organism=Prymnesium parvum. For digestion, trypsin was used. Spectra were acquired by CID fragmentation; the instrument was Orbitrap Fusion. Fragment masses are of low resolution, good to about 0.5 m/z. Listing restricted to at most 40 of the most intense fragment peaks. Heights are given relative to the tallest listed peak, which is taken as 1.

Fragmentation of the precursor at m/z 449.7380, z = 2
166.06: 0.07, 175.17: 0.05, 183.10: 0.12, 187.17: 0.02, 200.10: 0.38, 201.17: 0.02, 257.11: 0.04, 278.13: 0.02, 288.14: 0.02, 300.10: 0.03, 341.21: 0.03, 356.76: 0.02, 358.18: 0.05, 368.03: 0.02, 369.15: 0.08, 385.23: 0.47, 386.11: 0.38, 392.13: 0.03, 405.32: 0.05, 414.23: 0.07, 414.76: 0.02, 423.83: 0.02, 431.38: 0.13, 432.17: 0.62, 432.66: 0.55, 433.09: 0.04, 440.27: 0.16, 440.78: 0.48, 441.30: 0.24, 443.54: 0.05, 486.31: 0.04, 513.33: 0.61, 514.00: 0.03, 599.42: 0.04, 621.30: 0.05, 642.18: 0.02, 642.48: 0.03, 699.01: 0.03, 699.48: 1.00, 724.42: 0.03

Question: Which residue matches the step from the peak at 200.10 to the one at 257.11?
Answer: Taking the difference yields 57.01, in agreement with glycine (G), residue mass 57.02.

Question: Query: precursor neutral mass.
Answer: From (m/z − 1.00728) × 2 we get 897.461 Da.

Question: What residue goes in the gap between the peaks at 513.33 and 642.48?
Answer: Difference 129.15, in line with glutamate (E) (residue mass 129.04).

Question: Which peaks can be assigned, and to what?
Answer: {"y6": 699.48, "y4": 513.33, "precursor-H2O^2": 440.78, "b2": 200.10, "b2-NH3": 183.10, "b4-NH3": 369.15, "y7^2": 414.23, "a4": 358.18, "y1": 175.17, "b3": 257.11, "y5": 642.48, "b7": 724.42, "y2": 288.14}

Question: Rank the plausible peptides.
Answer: AQGEPQLR, confident